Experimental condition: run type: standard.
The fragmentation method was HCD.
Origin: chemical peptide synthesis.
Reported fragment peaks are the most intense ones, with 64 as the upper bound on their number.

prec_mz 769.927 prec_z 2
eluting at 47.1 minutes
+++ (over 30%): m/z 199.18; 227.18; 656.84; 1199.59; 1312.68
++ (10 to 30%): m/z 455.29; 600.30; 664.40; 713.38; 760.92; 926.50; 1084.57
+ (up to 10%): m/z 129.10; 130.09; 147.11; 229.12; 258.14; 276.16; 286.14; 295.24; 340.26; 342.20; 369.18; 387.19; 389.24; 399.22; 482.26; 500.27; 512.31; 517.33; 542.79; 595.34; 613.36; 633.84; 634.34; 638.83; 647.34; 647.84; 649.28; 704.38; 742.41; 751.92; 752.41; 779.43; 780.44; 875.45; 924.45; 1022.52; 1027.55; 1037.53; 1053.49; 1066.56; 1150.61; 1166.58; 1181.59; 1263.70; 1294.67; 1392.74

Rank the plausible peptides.
LIIDGTFDFKLEK
Posterior probability: 99%

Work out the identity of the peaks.
* 129.10 = y1-H2O
* 130.09 = y1-NH3
* 147.11 = y1
* 199.18 = a2
* 227.18 = b2
* 229.12 = internal ID
* 258.14 = y2-H2O
* 276.16 = y2
* 286.14 = internal IDG
* 340.26 = b3
* 342.20 = internal IID
* 387.19 = internal IDGT
* 389.24 = y3
* 399.22 = internal IIDG
* 455.29 = b4
* 512.31 = b5
* 517.33 = y4
* 542.79 = y9 2+
* 595.34 = b6-H2O
* 600.30 = y10 2+
* 613.36 = b6
* 647.84 = y11-H2O 2+
* 656.84 = y11 2+
* 664.40 = y5
* 704.38 = y12-H2O 2+
* 713.38 = y12 2+
* 742.41 = b7-H2O
* 760.92 = prec-H2O 2+
* 779.43 = y6
* 875.45 = b8
* 926.50 = y7
* 1022.52 = b9
* 1027.55 = y8
* 1066.56 = y9-H2O
* 1084.57 = y9
* 1150.61 = b10
* 1181.59 = y10-H2O
* 1199.59 = y10
* 1263.70 = b11
* 1294.67 = y11-H2O
* 1312.68 = y11
* 1392.74 = b12

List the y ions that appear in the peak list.
y1, y2, y3, y4, y5, y6, y7, y8, y9, y10, y11 and y12.

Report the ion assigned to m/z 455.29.
The peak at m/z 455.29 is b4: the first 4 residues (LIID), charge 1+.

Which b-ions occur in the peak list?
b2, b3, b4, b5, b6, b8, b9, b10, b11 and b12.